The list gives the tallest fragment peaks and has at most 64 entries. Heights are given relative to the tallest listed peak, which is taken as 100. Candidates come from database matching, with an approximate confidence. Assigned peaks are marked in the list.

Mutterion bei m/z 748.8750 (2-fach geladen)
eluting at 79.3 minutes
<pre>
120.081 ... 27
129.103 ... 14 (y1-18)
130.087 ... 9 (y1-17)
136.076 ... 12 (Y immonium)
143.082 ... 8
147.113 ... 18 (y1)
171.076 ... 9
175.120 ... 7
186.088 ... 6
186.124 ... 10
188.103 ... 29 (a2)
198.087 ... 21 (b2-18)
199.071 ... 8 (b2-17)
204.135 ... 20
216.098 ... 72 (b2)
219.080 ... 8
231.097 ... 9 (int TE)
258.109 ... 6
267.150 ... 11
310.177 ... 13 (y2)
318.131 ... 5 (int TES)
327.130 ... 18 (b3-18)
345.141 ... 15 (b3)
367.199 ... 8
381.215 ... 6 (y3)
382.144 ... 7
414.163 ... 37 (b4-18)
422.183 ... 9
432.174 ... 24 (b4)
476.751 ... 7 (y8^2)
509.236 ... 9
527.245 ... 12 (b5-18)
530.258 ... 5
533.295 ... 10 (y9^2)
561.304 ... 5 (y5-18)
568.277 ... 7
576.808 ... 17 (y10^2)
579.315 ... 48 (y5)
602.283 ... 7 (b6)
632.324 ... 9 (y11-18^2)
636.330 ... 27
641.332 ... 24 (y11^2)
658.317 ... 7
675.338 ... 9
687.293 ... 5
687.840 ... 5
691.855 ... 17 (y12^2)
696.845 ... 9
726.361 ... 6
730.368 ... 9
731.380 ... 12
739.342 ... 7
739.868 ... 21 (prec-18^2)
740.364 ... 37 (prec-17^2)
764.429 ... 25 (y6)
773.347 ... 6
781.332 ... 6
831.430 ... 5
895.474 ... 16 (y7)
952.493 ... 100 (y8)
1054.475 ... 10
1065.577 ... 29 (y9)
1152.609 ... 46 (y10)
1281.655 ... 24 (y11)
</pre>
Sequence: NTESLGMK[Carbamidomethyl]PTAYK [75%]

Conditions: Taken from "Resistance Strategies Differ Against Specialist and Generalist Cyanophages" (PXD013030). The sample: organism: Synechococcus; treatment: cyanophage infection. Proteins were proteolysed with trypsin. MS/MS on Q Exactive, fragmentation by HCD.